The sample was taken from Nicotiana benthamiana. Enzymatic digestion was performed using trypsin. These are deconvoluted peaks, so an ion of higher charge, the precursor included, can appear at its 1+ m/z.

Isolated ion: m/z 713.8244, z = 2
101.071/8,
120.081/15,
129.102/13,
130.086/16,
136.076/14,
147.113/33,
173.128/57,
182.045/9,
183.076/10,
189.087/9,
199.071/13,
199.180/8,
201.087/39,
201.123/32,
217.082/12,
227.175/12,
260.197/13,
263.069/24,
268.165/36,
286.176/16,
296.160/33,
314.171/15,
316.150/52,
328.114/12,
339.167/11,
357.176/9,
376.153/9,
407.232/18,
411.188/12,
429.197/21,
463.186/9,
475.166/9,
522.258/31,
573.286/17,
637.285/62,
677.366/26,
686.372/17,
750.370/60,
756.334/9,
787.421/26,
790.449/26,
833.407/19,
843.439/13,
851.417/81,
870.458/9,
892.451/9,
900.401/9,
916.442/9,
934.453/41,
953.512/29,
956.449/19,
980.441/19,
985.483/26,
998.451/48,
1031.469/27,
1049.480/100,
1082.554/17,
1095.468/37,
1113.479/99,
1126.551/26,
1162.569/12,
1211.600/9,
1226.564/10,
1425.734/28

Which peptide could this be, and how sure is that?
[+42.0106]-ASLDM[+15.9949]TLDDM[+15.9949]IK - very high

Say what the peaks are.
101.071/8 [n/a],
120.081/15 [n/a],
129.102/13 [y1-H2O],
130.086/16 [y1-NH3],
136.076/14 [n/a],
147.113/33 [y1],
173.128/57 [internal-SL-CO],
182.045/9 [n/a],
183.076/10 [b2-H2O],
189.087/9 [n/a],
199.071/13 [n/a],
199.180/8 [n/a],
201.087/39 [b2],
201.123/32 [internal-SL],
217.082/12 [n/a],
227.175/12 [n/a],
260.197/13 [y2],
263.069/24 [internal-DM[+15.9949]],
268.165/36 [n/a],
286.176/16 [a3],
296.160/33 [b3-H2O],
314.171/15 [b3],
316.150/52 [internal-SLD],
328.114/12 [n/a],
339.167/11 [n/a],
357.176/9 [n/a],
376.153/9 [internal-LDM[+15.9949]],
407.232/18 [y3],
411.188/12 [b4-H2O],
429.197/21 [b4],
463.186/9 [internal-SLDM[+15.9949]],
475.166/9 [n/a],
522.258/31 [y4],
573.286/17 [y5-CH4SO],
637.285/62 [y5],
677.366/26 [n/a],
686.372/17 [y6-CH4SO],
750.370/60 [y6],
756.334/9 [n/a],
787.421/26 [y7-CH4SO],
790.449/26 [n/a],
833.407/19 [y7-H2O],
843.439/13 [n/a],
851.417/81 [y7],
870.458/9 [n/a],
892.451/9 [n/a],
900.401/9 [n/a],
916.442/9 [n/a],
934.453/41 [y8-CH4SO],
953.512/29 [n/a],
956.449/19 [n/a],
980.441/19 [y8-H2O],
985.483/26 [n/a],
998.451/48 [y8],
1031.469/27 [n/a],
1049.480/100 [y9-CH4SO],
1082.554/17 [n/a],
1095.468/37 [y9-H2O],
1113.479/99 [y9],
1126.551/26 [n/a],
1162.569/12 [y10-CH4SO],
1211.600/9 [n/a],
1226.564/10 [y10],
1425.734/28 [n/a]

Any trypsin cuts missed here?
None were missed.

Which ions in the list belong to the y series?
y1, y2, y3, y4, y5, y6, y7, y8, y9 and y10.